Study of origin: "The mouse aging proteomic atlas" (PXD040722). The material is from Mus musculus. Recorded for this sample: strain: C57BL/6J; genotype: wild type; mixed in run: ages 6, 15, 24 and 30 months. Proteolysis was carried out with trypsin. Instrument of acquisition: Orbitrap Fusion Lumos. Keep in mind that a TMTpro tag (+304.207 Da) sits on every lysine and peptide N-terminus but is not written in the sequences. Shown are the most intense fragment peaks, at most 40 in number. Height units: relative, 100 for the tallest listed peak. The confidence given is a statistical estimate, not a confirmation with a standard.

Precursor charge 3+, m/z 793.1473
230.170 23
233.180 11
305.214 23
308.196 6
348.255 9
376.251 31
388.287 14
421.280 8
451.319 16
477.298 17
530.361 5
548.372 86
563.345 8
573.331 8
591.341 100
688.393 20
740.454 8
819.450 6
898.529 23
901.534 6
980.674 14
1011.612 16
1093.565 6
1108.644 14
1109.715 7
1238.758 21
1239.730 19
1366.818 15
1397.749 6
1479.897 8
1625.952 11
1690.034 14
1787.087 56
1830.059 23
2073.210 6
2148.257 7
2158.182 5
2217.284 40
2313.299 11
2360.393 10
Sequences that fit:
  ATNPPIIQEEKPK	99%
Chemical formula: C89[13C]21H184N20[15N]6O30; Theoretical neutral mass: 2376.4198 Da; Matched intensity: 75%; Bond coverage: 11 of 12; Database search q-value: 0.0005; Species: Mus musculus; Termini: one end was not made by the enzyme
Fragment annotation:
* 451.319 = y1 +K
* 548.372 = y2 +P
* 980.674 = y3 +K
* 1109.715 = y4 +E
* 1238.758 = y5 +E
* 1366.818 = y6 +Q
* 1479.897 = y7 +I
* 740.454 = y7++
* 1690.034 = y9 +PI
* 1787.087 = y10 +P
* 376.251 = b1 +A
* 477.298 = b2 +T
* 591.341 = b3 +N
* 688.393 = b4 +P
* 898.529 = b6 +PI
* 1011.612 = b7 +I
* 1397.749 = b10 +QEE
* 1830.059 = b11 +K
* 530.361 = y2-H2O
* 573.331 = b3-H2O
* 348.255 = a1
* 563.345 = a3
* 308.196 = int. PPI
* 421.280 = int. PPII
* 819.450 = int. QEEK
* 305.214 = intact tag